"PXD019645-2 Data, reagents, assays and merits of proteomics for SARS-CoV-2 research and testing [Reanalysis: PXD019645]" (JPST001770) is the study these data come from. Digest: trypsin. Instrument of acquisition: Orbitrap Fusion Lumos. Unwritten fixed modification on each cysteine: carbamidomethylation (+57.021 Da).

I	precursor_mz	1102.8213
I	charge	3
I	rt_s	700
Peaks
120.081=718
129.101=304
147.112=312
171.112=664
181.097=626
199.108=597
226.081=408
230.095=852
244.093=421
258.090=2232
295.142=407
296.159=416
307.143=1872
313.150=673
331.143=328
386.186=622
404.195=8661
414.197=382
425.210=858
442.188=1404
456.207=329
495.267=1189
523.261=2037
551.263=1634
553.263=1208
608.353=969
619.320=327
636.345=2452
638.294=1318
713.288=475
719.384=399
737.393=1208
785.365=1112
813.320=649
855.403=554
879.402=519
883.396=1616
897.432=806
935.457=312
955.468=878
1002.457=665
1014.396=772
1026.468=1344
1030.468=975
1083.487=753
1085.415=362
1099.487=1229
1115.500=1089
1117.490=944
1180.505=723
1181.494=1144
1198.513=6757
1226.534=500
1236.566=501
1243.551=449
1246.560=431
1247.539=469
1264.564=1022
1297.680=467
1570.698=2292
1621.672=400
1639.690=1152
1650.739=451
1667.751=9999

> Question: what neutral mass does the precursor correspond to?
3305.442 Da, where the mass equals 3 times (m/z − 1.00728).

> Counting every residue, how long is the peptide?
Peptide length = 29 residues.

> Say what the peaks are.
120.081 (imm. F); 129.101 (y1-H2O+); 147.112 (y1+); 171.112 (int. GL); 181.097 (int. PT-H2O); 199.108 (int. PT); 226.081 (int. NE-H2O); 230.095 (int. PC-CO); 244.093 (int. NE); 258.090 (int. PC); 295.142 (int. PTN-H2O); 296.159 (int. PPT); 307.143 (y2+); 313.150 (int. PTN); 331.143 (int. CGL); 386.186 (y3-H2O+); 404.195 (y3+); 456.207 (int. PTEQ); 495.267 (a5+); 523.261 (b5+); 551.263 (y4+); 553.263 (int. PPTEQ); 608.353 (a6+); 619.320 (b6-NH3+); 636.345 (b6+); 638.294 (y5+); 713.288 (int. PPTEQC); 719.384 (b7-H2O+); 737.393 (b7+); 785.365 (y6+); 955.468 (y8+); 1026.468 (b9+); 1083.487 (b10+); 1115.500 (y9+); 1180.505 (b11-H2O+); 1181.494 (b11-NH3+); 1198.513 (b11+); 1226.534 (y10-NH3+); 1243.551 (y10+); 1570.698 (y13+); 1639.690 (b15+); 1650.739 (y14-NH3+); 1667.751 (y14+)

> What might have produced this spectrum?
1) LASNHLTCEGDPTNEPPTEQCGLFSFPCK (confidence 99%)

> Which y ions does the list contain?
y1, y2, y3, y4, y5, y6, y8, y9, y10, y13 and y14.

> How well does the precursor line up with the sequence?
m/z (calc) = 1102.8215; error = -0.2 ppm.

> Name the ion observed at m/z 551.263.
The peak at m/z 551.263 comes from y4+, that is, the last 4 residues (FPCK), charge 1+.

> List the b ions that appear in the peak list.
b5, b6, b7, b9, b10, b11 and b15.